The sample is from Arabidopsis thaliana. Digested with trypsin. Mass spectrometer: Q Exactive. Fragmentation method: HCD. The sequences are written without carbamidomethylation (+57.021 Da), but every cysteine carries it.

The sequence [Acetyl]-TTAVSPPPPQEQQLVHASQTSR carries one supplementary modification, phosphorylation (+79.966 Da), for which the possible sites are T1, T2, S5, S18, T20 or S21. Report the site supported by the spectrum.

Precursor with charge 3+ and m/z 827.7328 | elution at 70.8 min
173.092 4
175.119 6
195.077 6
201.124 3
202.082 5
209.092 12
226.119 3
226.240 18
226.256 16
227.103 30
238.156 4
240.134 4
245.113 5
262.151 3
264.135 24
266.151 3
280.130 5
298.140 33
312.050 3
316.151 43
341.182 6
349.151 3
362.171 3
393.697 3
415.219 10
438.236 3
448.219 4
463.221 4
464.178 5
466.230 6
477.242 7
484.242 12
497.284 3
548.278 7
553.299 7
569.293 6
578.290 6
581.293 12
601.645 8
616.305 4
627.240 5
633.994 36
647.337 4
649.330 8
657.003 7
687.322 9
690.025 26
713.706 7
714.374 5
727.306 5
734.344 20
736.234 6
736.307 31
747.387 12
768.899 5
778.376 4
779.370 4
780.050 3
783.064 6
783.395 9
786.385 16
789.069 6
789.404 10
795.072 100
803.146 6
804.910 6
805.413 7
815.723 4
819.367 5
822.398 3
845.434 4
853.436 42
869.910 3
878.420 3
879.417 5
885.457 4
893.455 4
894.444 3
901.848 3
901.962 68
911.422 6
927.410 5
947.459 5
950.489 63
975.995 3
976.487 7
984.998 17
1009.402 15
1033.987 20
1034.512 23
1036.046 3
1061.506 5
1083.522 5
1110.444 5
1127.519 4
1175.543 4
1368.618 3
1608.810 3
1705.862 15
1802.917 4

The modification is on S5: [Acetyl]-TTAVS[Phospho]PPPPQEQQLVHASQTSR. S5 fits b3 at 316.151, b4 at 415.219 and y18 2+ at 1033.987; the alternative, T2, fails to. When tested against b3 at 316.151, b4 at 415.219 and y18 2+ at 1033.987, the placement at S5 holds and the placement at T1 does not. Placement on S5 fits y15 2+ at 853.436, y16 2+ at 901.962 and y17 2+ at 950.489; placement on S18 does not.

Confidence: 0.99
What each peak is:
- 173.092: internal TA
- 175.119: y1
- 226.119: internal PQ
- 227.103: b2-H2O
- 245.113: b2
- 262.151: y2
- 298.140: b3-H2O
- 316.151: b3
- 393.697: y7 2+
- 415.219: b4
- 484.242: b5-H3PO4
- 578.290: y5
- 581.293: b6-H3PO4
- 649.330: y6
- 780.050: y21 3+
- 786.385: y7
- 795.072: prec-H3PO4 3+
- 804.910: y14 2+
- 805.413: y14 2+ iso1
- 853.436: y15 2+
- 885.457: y8
- 893.455: y16-NH3 2+
- 901.962: y16 2+
- 950.489: y17 2+
- 984.998: y18-H3PO4 2+
- 1033.987: y18 2+
- 1083.522: y19 2+
- 1608.810: y14
- 1705.862: y15
- 1802.917: y16